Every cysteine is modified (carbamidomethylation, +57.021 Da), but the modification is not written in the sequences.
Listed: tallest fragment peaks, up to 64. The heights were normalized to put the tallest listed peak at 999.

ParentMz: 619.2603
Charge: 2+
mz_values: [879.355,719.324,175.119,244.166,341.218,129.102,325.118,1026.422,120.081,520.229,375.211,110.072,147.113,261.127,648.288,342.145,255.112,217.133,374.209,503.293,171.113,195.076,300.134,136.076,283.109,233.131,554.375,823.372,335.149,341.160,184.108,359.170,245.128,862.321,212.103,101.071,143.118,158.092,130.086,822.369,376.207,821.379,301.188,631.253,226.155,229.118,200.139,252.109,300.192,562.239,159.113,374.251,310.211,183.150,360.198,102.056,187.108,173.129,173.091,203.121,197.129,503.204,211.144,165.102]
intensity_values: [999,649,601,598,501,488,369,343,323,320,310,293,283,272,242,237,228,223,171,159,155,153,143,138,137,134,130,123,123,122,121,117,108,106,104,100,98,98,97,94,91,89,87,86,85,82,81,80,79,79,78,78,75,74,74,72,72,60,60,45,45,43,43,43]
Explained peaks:
- 175.119: y1+ +R
- 360.198: y3+ +GQ
- 520.229: y4+ +C
- 648.288: y5+ +Q
- 719.324: y6+ +A
- 879.355: y7+ +C
- 1026.422: y8+ +F
- 562.239: y9++ +P
- 212.103: b2+ +NP
- 359.170: b3+ +F
- 158.092: y1-NH3+
- 503.204: y4-NH3+
- 862.321: y7-NH3+
- 195.076: b2-NH3+
- 341.160: b3-H2O+
- 342.145: b3-NH3+
- 184.108: a2+
- 217.133: int(PF-CO)
- 245.128: int(PF)
- 101.071: imm(Q)
- 120.081: imm(F)
Match: NPFCAQCGQR
Estimated probability: 0.99
Next best: none close
Modified residues: only the fixed ones
Formula: C49H76N18O16S2
Calculated mass: 1236.5128 Da
Mass error: -5.5 ppm
Backbone bonds with an ion: 8 of 9
Protein's organism: Neurospora crassa
Neutral mass: 1236.506 Da
Stretches of unproven order: G8-Q9

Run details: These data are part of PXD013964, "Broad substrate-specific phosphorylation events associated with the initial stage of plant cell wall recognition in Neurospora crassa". Taxonomy: Neurospora crassa. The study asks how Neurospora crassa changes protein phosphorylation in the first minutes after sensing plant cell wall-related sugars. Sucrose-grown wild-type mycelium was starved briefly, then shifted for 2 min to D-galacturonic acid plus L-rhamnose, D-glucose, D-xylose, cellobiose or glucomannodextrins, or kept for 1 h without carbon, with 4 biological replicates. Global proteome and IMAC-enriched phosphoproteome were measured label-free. Experimental condition: strain: FGSC 2489; genotype: wild type; medium: Vogel's salts, pre-grown on 2% sucrose; treatment: glucomannodextrins; dose: 2 mM; time: 2 minute. The peptides come from proteins digested with trypsin. For these measurements the instrument was Q Exactive.